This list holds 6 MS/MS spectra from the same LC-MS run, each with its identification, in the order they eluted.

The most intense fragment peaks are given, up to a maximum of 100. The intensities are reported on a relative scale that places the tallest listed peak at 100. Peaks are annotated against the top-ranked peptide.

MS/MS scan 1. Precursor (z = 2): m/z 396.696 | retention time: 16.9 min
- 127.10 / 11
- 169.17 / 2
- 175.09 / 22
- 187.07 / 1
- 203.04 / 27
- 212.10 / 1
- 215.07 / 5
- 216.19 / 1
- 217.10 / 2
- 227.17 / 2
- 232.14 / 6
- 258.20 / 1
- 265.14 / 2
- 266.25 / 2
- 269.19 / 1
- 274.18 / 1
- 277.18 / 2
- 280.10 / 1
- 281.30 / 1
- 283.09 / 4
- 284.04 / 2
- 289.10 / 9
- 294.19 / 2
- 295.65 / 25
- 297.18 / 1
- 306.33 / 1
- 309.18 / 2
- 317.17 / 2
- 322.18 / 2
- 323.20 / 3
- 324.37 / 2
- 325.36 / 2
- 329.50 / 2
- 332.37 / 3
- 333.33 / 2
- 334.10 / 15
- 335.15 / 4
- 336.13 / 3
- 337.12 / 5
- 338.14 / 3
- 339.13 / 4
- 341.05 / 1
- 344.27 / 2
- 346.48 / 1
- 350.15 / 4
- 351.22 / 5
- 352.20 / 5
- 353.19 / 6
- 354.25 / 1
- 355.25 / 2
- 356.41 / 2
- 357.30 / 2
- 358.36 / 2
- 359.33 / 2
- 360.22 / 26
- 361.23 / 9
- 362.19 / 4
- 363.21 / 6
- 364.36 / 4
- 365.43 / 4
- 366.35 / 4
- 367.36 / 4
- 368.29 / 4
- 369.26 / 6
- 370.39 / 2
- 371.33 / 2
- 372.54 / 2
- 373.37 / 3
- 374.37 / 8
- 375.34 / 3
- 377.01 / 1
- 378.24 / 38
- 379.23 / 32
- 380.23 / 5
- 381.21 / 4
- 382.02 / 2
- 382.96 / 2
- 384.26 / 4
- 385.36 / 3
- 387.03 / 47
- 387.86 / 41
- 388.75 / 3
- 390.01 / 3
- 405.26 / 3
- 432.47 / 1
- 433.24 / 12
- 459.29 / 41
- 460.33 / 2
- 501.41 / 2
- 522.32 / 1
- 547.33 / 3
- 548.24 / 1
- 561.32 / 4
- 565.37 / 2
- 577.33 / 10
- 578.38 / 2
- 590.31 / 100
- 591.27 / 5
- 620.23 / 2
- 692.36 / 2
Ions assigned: 590.31 [y5], 459.29 [y4], 203.04 [b2], 360.22 [y3], 295.65 [y5 2+], 175.09 [y1 or a2], 334.10 [b3], 433.24 [b4], 361.23 [y3 isotope], 232.14 [y2], 215.07 [y2-NH3], 591.27 [y5 isotope], 561.32 [b5], 460.33 [y4 isotope]
Proposed peptides:
* AMMVQGR (0.99)
Explained intensity: 43%

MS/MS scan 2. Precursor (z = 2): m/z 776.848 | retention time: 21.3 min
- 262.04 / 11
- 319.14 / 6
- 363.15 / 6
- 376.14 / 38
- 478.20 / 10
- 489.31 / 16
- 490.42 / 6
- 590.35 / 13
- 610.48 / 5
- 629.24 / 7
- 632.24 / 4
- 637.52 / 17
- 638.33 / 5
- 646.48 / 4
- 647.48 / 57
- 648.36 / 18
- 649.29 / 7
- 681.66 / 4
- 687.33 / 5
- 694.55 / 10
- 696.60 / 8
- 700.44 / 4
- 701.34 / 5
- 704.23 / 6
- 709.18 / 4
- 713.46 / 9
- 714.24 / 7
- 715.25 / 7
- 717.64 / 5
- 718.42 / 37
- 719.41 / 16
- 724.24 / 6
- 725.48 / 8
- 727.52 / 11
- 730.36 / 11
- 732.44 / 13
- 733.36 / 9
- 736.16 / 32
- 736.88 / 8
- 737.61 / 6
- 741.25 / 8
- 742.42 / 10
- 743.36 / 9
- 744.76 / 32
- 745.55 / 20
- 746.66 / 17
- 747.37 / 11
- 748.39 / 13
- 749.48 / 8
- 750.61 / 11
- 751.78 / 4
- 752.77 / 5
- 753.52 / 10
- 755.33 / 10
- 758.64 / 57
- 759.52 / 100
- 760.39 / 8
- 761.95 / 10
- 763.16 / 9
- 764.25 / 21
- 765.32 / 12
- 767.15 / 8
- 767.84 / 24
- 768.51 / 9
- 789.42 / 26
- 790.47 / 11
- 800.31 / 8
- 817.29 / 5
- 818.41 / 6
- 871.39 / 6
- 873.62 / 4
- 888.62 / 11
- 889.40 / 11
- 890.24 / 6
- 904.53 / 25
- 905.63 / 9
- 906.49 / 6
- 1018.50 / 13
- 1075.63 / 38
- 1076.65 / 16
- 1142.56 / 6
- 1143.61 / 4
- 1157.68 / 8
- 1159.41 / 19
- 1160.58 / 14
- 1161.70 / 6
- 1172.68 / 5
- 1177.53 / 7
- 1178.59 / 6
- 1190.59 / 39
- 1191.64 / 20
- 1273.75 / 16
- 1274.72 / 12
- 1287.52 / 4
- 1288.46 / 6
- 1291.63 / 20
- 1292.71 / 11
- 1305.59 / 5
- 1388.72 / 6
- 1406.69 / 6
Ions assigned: 647.48 [y7], 1190.59 [y13], 1075.63 [y12], 376.14 [y4], 718.42 [y8], 789.42 [y9], 904.53 [y10], 767.84 [precursor-H2O 2+], 764.25 [b7], 1191.64 [y13 isotope], 1291.63 [y14], 1159.41 [b12-H2O], 648.36 [y7 isotope], 719.41 [y8 isotope], 1076.65 [y12 isotope], 489.31 [y5], 1160.58 [b12-H2O isotope], 590.35 [y6], 1018.50 [y11], 765.32 [b7 isotope], 1292.71 [y14 isotope], 790.47 [y9 isotope], 262.04 [b2], 478.20 [b4], 905.63 [y10 isotope], 1177.53 [b12], 1406.69 [b15], 363.15 [b3], 319.14 [y3], 1288.46 [b14-NH3], 818.41 [b8-NH3], 1178.59 [b12 isotope], 490.42 [y5 isotope], 1305.59 [b14], 1172.68 [y13-H2O], 817.29 [b8-H2O], 701.34 [y8-NH3], 646.48 [y14 2+], 1287.52 [b14-H2O], 632.24 [b6-NH3], 700.44 [y8-H2O]
Proposed peptides:
* M(ox)NTDGNDAAGTIGATK (0.99)
Explained intensity: 48% | Taxon: Haloferax volcanii

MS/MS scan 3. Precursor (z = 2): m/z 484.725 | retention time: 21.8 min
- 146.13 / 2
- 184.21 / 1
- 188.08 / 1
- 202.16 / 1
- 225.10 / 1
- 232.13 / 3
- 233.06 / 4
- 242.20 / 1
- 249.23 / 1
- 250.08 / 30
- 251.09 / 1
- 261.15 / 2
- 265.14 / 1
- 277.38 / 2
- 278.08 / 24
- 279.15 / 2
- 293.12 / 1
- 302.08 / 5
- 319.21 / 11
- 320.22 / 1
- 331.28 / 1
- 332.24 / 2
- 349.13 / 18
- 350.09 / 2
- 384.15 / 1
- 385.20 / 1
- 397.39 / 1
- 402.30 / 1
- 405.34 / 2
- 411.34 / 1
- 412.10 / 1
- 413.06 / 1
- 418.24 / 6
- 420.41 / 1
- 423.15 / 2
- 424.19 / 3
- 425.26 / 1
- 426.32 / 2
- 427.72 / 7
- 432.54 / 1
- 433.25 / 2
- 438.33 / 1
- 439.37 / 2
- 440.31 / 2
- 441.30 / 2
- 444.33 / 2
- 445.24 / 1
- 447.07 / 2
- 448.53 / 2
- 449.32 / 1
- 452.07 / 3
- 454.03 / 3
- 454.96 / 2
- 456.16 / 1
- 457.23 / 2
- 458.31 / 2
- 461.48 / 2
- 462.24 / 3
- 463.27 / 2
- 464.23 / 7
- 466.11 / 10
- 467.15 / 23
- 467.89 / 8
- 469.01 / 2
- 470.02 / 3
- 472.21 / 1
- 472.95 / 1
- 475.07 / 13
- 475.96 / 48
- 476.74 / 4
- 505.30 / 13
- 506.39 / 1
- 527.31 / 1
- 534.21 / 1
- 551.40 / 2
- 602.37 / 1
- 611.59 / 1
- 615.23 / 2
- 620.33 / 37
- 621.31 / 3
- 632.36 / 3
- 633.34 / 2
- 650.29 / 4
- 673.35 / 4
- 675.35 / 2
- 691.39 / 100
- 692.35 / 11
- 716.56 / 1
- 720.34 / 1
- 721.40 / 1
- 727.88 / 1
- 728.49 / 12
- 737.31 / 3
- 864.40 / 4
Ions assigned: 691.39 [y7], 475.96 [precursor-H2O 2+], 620.33 [y6], 250.08 [a2], 278.08 [b2], 349.13 [b3], 505.30 [y5], 692.35 [y7 isotope], 319.21 [y3], 427.72 [y8 2+], 464.23 [b4], 418.24 [y4], 650.29 [b6], 673.35 [y7-H2O], 621.31 [y6 isotope], 232.13 [y2], 737.31 [b7], 632.36 [b6-H2O], 261.15 [b2-NH3], 350.09 [b3 isotope], 506.39 [y5 isotope]
Proposed peptides:
* NYADSVSGR (0.99)
Explained intensity: 64% | Taxon: Haloferax volcanii

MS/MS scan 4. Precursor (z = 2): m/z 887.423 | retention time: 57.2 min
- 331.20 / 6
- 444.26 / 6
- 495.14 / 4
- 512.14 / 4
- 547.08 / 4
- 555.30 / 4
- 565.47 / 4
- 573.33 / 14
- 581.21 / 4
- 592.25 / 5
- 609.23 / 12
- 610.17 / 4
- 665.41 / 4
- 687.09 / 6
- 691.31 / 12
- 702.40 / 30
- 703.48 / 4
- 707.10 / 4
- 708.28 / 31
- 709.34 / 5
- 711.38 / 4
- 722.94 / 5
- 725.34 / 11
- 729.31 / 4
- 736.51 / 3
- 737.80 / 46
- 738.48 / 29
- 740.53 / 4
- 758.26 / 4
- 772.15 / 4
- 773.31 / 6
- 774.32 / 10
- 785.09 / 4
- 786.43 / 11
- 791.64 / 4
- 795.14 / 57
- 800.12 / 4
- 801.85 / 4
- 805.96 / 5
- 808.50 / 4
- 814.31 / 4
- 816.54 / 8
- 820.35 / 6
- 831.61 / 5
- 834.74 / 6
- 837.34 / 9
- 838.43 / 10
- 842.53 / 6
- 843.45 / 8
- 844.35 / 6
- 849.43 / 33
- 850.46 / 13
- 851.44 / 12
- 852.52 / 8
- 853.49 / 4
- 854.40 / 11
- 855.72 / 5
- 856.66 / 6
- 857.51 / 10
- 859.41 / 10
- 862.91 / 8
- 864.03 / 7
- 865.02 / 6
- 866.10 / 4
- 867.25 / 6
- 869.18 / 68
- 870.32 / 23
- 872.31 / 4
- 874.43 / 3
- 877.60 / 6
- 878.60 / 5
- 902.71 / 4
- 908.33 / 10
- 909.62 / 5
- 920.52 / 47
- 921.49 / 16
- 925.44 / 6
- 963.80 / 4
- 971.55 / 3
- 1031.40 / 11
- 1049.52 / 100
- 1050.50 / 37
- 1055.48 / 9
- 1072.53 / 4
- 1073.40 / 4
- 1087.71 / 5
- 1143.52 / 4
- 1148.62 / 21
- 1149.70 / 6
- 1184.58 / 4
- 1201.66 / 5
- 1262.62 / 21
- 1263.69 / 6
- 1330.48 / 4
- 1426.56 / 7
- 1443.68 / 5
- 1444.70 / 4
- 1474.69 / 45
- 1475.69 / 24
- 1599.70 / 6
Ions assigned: 1049.52 [y9], 795.14 [y14 2+], 920.52 [y8], 737.80 [y13 2+], 1474.69 [y13], 1050.50 [y9 isotope], 849.43 [y7], 708.28 [b7-NH3], 702.40 [y6], 1475.69 [y13 isotope], 1262.62 [y11], 1148.62 [y10], 921.49 [y8 isotope], 573.33 [y5], 850.46 [y7 isotope], 609.23 [b6-NH3], 725.34 [b7], 854.40 [b8], 908.33 [b9-NH3], 837.34 [b8-NH3], 1055.48 [b10-NH3], 1426.56 [b13-NH3], 331.20 [y3], 1149.70 [y10 isotope], 1599.70 [b15], 925.44 [b9], 444.26 [y4], 1263.69 [y11 isotope], 1201.66 [b11], 709.34 [b7-NH3 isotope], 1443.68 [b13], 703.48 [y6 isotope], 1184.58 [b11-NH3], 1072.53 [b10], 555.30 [y5-H2O], 495.14 [b5-NH3], 610.17 [b6-NH3 isotope], 1444.70 [b13 isotope], 512.14 [b5], 1330.48 [b12]
Proposed peptides:
* ANNPDNVEAFEELGVR (0.99)
Explained intensity: 61%

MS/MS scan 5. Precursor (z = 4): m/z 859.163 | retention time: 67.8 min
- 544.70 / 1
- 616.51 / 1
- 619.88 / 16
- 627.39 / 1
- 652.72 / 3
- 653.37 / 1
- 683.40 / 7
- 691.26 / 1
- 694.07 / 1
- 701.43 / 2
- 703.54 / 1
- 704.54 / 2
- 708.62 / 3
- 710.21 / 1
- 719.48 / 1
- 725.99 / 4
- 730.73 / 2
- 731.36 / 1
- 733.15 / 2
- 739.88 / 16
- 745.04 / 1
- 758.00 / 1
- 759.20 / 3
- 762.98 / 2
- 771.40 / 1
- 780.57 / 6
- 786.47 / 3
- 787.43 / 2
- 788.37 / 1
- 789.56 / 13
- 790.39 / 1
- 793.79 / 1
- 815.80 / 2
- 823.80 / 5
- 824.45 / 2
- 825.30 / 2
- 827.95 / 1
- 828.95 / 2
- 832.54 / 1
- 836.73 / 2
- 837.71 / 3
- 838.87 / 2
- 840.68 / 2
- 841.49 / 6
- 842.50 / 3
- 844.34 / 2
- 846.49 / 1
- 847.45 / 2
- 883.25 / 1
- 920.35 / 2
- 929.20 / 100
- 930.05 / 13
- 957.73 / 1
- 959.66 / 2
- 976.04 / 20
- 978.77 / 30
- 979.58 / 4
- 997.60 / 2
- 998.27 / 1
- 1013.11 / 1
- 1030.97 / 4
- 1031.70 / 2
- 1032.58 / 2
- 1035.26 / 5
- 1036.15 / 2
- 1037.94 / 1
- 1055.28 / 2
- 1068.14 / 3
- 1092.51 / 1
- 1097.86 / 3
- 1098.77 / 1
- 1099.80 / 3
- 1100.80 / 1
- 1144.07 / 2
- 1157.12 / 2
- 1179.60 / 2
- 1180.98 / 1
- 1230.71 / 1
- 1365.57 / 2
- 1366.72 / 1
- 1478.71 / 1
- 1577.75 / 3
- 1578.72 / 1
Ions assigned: 929.20 [y17 2+], 978.77 [y18 2+], 739.88 [b14 2+], 619.88 [y17 3+], 789.56 [b15 2+], 683.40 [b13 2+], 841.49 [b9-H2O], 1035.26 [y19 2+], 1099.80 [y20 2+], 842.50 [b9-H2O isotope], 1577.75 [b15], 1365.57 [b13], 1578.72 [b15 isotope], 1366.72 [b13 isotope]
Proposed peptides:
* AAEATDSGRFDDEIVPIETADGVVTEDEGIRR (0.99)
Explained intensity: 57% | Taxon: Haloferax volcanii

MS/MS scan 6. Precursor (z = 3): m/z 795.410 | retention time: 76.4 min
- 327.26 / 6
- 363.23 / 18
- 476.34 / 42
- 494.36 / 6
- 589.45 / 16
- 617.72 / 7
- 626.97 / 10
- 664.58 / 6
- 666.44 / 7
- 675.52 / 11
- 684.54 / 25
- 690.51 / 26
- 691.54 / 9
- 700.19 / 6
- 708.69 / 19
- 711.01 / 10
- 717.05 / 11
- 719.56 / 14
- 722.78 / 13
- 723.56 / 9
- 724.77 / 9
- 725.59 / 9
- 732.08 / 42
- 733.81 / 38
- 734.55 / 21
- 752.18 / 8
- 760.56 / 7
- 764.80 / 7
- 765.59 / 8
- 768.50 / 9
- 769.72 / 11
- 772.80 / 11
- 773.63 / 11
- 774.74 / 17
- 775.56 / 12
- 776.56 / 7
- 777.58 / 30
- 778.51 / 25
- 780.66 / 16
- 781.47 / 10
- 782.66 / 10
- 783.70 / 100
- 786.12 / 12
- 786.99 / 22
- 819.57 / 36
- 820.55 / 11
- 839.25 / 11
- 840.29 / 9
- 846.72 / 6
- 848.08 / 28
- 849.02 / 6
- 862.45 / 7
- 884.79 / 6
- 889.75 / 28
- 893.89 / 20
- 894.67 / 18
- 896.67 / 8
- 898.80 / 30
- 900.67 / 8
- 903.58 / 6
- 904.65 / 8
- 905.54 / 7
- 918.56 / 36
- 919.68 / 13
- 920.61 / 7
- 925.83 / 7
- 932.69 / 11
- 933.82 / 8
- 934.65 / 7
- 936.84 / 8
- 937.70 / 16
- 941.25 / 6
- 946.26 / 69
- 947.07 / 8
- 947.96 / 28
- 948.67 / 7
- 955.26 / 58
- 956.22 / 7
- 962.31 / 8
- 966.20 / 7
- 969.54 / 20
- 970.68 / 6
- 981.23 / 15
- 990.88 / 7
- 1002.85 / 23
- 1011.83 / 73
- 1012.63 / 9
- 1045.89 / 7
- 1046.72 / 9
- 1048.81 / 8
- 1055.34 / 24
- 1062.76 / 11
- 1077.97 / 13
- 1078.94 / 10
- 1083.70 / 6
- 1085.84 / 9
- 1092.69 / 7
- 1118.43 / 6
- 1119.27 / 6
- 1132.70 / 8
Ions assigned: 783.70 [b15 2+], 1011.83 [b19 2+], 946.26 [b18-H2O 2+ or y18-H2O 2+], 955.26 [y18 2+ or b18 2+], 476.34 [y4 or b4], 733.81 [b14 2+], 819.57 [y7], 918.56 [y8], 898.80 [b17 2+], 848.08 [b16 2+], 690.51 [y6], 684.54 [b13 2+], 1055.34 [b20 2+], 969.54 [b9], 708.69 [y13 2+], 363.23 [y3], 589.45 [y5], 919.68 [y8 isotope], 675.52 [b13-H2O 2+], 820.55 [y7 isotope], 626.97 [b12 2+], 691.54 [y6 isotope], 1132.70 [y10], 900.67 [y8-H2O], 970.68 [b9 isotope]
Proposed peptides:
* VNDFVAHGEPSVDVVETLISTR (0.99)
Explained intensity: 47% | Taxon: Haloferax volcanii

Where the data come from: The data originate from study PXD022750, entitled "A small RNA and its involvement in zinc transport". Organism: Haloferax volcanii. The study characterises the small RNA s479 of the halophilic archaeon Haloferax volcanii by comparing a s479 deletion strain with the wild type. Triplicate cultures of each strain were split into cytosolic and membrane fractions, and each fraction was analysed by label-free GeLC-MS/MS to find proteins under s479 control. Recorded for this sample: strain: H66; genotype: wild type; material: cells; extract: cytosolic fraction; medium: Hv-Ca medium with uracil; time: exponential phase (OD650 0.6-0.74). Digestion: trypsin. Instrument: LTQ Orbitrap Velos (fragmentation by CID). Fragment masses are of low resolution, good to about 0.5 m/z.